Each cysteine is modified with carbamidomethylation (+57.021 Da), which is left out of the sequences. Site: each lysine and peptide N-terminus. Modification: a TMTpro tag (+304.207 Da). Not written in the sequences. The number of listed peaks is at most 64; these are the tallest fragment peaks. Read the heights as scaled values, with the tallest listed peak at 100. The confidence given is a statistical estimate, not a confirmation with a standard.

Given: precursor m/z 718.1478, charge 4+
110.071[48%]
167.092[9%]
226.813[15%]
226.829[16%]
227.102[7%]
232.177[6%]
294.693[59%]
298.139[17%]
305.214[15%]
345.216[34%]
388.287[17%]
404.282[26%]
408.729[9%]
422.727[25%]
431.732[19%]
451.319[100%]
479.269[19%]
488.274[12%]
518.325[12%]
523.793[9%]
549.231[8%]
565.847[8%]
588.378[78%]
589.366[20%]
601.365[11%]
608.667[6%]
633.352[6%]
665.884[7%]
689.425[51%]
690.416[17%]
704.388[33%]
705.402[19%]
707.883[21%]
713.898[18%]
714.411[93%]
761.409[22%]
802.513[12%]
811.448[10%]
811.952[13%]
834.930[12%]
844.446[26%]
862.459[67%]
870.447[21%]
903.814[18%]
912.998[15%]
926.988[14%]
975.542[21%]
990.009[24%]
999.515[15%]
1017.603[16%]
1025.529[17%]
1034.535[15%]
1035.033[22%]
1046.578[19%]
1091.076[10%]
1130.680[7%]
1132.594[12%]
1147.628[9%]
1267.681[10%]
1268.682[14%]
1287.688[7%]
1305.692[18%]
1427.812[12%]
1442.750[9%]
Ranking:
- VNADGTLATTGHPEALGSALTHK (prob. 99%)
Modifications: only the fixed ones | Error: +1.1 ppm | Share of listed intensity explained: 78% | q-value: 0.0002 | Measured neutral mass: 2868.562 Da | Order taken from the database: G17-A19
Peak annotations:
* 110.071 = Imm-H
* 227.102 = int. PE
* 294.693 = y(2)^2+
* 298.139 = int. PEA
* 305.214 = cleaved tag
* 345.216 = y(3)^2+
* 404.282 = b(1)
* 451.319 = y(1)
* 518.325 = b(2)
* 565.847 = y(8)^2+
* 588.378 = y(2)
* 589.366 = b(3)
* 601.365 = y(9)^2+
* 608.667 = y(15)^3+
* 665.884 = y(10)^2+
* 689.425 = y(3)
* 704.388 = b(4)
* 705.402 = y(11)-H2O^2+
* 714.411 = y(11)^2+
* 761.409 = b(5)
* 802.513 = y(4)
* 811.448 = y(13)^2+
* 811.952 = y(13)^2+ M+1
* 834.930 = b(14)^2+
* 844.446 = b(6)-H2O
* 862.459 = b(6)
* 870.447 = b(15)^2+
* 926.988 = b(16)^2+
* 975.542 = b(7)
* 990.009 = b(18)-H2O^2+
* 1017.603 = y(7)
* 1025.529 = b(19)-H2O^2+
* 1034.535 = b(19)^2+
* 1035.033 = b(19)^2+ M+1
* 1046.578 = b(8)
* 1091.076 = b(20)^2+
* 1130.680 = y(8)
* 1132.594 = b(21)-H2O^2+
* 1147.628 = b(9)
* 1287.688 = b(11)-H2O
* 1305.692 = b(11)
* 1427.812 = y(11)
* 1442.750 = b(12)

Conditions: Enzyme used for proteolysis: trypsin. The instrument was Orbitrap Fusion Lumos.